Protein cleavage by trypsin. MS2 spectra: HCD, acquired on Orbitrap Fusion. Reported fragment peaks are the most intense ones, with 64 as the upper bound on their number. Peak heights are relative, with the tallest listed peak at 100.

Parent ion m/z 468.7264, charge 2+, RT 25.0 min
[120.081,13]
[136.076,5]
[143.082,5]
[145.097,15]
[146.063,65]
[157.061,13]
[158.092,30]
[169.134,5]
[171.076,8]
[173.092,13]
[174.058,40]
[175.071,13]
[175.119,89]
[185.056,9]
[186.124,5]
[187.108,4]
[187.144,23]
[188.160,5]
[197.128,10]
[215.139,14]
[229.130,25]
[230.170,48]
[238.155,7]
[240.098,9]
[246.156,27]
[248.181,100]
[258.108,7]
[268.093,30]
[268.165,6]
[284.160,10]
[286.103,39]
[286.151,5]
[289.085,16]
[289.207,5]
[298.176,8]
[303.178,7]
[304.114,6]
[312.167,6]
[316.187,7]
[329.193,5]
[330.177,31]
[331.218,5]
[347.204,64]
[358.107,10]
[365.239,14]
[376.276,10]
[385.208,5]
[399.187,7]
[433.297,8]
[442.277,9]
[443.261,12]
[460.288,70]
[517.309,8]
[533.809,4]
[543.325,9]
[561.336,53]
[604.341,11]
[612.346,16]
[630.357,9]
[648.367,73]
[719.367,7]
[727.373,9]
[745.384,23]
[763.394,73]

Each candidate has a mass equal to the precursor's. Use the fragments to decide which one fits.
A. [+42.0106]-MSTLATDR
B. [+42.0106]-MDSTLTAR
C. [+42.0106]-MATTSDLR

B - [+42.0106]-MDSTLTAR. Count of matched b and y ions: 3 for A, 9 for B and 3 for C.

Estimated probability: 0.99
Explained peaks:
175.119 → y1
246.156 → y2
347.204 → y3
460.288 → y4
561.336 → y5
648.367 → y6
763.394 → y7
174.058 → b1
289.085 → b2
158.092 → y1-NH3
229.130 → y2-NH3
329.193 → y3-H2O
330.177 → y3-NH3
442.277 → y4-H2O
443.261 → y4-NH3
543.325 → y5-H2O
630.357 → y6-H2O
745.384 → y7-H2O
358.107 → b3-H2O
146.063 → a1
145.097 → internal-TA-CO
173.092 → internal-TA
187.144 → internal-TL-CO
197.128 → internal-TL-H2O
215.139 → internal-TL
286.103 → internal-DST-H2O
298.176 → internal-TLT-H2O
304.114 → internal-DST
316.187 → internal-TLT